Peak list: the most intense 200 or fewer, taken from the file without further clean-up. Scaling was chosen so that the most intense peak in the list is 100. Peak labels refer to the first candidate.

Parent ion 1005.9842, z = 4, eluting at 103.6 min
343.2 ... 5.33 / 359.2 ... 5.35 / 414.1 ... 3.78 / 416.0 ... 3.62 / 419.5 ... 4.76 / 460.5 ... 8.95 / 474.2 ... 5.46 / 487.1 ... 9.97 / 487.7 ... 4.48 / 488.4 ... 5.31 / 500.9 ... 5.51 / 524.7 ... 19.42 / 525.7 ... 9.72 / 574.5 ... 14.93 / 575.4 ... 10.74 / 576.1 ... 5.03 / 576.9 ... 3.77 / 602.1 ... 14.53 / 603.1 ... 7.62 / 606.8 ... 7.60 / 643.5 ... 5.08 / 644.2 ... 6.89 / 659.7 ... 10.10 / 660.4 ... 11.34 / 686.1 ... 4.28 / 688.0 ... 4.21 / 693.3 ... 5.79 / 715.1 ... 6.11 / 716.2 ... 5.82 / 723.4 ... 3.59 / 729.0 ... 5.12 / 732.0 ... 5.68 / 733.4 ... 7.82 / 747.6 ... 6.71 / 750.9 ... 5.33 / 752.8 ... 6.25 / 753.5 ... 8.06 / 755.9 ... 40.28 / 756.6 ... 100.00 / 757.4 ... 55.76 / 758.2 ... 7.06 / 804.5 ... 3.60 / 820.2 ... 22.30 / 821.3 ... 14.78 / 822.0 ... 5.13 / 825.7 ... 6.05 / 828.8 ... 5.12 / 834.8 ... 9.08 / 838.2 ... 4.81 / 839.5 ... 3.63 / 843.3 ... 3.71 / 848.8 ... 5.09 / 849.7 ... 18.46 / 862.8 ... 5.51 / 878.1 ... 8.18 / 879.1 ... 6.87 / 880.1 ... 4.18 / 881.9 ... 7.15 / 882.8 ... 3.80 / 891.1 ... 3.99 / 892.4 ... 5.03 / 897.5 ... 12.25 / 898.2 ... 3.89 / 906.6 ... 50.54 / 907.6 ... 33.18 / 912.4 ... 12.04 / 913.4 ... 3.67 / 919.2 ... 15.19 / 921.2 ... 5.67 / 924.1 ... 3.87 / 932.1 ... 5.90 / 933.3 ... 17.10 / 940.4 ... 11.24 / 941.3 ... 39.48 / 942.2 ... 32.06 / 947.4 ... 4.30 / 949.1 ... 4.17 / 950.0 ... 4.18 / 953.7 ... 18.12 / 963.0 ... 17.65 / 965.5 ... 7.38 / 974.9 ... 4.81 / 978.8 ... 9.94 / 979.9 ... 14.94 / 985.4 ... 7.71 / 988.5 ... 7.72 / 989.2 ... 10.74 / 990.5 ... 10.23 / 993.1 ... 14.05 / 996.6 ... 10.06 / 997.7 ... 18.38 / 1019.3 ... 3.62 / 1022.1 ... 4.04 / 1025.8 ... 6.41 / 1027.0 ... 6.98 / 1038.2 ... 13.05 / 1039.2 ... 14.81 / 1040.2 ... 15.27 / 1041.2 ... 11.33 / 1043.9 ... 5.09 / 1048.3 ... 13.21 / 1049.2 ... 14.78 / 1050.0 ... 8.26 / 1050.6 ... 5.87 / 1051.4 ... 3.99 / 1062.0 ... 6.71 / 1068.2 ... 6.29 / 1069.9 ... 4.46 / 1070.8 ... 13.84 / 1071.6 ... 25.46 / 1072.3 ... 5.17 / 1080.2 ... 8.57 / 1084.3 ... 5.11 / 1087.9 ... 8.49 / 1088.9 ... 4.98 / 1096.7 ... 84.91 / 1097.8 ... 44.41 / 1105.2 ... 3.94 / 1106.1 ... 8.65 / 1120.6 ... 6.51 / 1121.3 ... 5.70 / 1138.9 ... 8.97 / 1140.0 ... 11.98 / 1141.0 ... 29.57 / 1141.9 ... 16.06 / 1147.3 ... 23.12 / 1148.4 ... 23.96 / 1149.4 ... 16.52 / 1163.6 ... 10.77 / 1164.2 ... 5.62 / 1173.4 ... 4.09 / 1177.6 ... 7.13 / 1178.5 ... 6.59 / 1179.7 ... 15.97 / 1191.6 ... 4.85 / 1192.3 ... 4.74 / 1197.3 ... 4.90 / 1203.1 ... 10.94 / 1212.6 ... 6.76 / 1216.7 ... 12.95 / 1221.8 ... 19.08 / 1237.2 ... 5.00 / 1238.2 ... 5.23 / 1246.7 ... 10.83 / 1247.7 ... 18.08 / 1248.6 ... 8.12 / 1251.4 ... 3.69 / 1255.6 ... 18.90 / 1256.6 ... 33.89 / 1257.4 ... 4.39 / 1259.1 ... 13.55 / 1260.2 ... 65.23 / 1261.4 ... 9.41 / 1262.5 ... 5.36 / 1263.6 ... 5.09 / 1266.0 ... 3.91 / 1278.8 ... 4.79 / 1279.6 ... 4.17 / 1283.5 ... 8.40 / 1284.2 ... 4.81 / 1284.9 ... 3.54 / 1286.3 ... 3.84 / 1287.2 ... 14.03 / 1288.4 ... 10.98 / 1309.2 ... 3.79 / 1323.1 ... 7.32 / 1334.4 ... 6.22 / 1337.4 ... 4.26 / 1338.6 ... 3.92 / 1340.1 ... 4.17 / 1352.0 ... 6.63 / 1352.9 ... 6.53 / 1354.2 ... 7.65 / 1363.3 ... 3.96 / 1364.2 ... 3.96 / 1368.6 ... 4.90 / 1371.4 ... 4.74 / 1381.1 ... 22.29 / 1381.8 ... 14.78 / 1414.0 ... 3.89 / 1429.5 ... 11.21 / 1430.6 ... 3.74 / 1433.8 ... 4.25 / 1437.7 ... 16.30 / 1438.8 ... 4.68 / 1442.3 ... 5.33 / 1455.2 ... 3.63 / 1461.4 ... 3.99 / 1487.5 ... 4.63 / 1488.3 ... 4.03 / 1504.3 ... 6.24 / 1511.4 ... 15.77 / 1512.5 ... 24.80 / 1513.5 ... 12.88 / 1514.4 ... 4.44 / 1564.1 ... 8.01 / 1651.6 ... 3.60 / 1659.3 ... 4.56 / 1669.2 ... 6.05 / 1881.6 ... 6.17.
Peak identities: [(756.6, "y14++"), (1096.7, "b18-H2O++"), (906.6, "y17++"), (1381.1, "y26++"), (1255.6, "b21++"), (997.7, "y19-H2O++"), (963.0, "y18++"), (1437.7, "y27++"), (1040.2, "b17-H2O++"), (1049.2, "b17++"), (602.1, "y6"), (1259.1, "y23++"), (1246.7, "b21-H2O++"), (487.1, "y5"), (603.1, "y6 isotope"), (359.2, "y3"), (343.2, "b1")]
Top candidate: [TMT6plex]-IYEGQVEVNGGEYNVESIDGQPGAFTC[Carbamidomethyl]YLDAGLAR
How sure: very high, 99%
Modifications: a TMT 6/10/11-plex tag on the N-terminus and carbamidomethylation on C27 | Theoretical neutral mass: 4019.9050 Da | Precursor mass error: +0.7 ppm | Explained intensity: 20% | Cleavages seen: 10 of 34 | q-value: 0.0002 | Organism: Mus musculus

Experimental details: Taxonomy: Mus musculus. For digestion, trypsin was used. Fragmentation = CID. Fragments were measured at unit resolution, so match them within 0.5 m/z.